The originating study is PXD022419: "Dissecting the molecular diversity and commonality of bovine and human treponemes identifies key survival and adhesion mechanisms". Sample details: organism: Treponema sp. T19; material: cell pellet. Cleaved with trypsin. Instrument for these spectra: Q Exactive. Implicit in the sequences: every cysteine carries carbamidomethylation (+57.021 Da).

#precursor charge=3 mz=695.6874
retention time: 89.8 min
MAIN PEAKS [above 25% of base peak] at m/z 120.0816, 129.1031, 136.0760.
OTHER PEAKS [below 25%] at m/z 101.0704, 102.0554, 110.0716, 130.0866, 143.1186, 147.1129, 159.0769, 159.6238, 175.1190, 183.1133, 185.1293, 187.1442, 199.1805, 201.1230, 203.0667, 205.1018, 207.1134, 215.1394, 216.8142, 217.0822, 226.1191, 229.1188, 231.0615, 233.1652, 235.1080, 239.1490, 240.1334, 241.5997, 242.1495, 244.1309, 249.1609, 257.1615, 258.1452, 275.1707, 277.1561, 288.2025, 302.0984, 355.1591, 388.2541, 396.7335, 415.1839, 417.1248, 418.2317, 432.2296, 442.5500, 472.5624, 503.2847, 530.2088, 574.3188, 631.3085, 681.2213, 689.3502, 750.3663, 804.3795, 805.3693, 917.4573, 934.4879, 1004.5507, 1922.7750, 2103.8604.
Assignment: LYDKETLASFLDDADLQK
Est. probability: 0.99
Chemical formula: C93H145N21O33; Calculated monoisotopic mass: 2084.0314 Da; Intensity explained: 81%; Bond coverage: 12 of 17; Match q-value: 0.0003
Identified fragments:
120.0816,immonium F
136.0760,immonium Y
129.1031,y1-H2O
804.3795,y7
249.1609,a2
207.1134,SF-CO internal
147.1129,y1
258.1452,y2-NH3
417.1248,DDAD internal
275.1707,y2
302.0984,DDA internal
130.0866,y1-NH3
917.4573,y8
388.2541,y3
201.1230,LD-CO internal
101.0704,immonium Q
257.1615,y2-H2O
242.1495,LQ internal
574.3188,y5
503.2847,y4
750.3663,b6
231.0615,DD internal
689.3502,y6
159.0769,AS internal
934.4879,b8
187.1442,TL-CO internal
102.0554,immonium E
415.1839,LDDA internal
215.1394,TL internal
277.1561,b2
631.3085,b5-H2O
432.2296,b7++
229.1188,LD internal
235.1080,SF internal
244.1309,DK internal
185.1293,LA internal
203.0667,DD-CO internal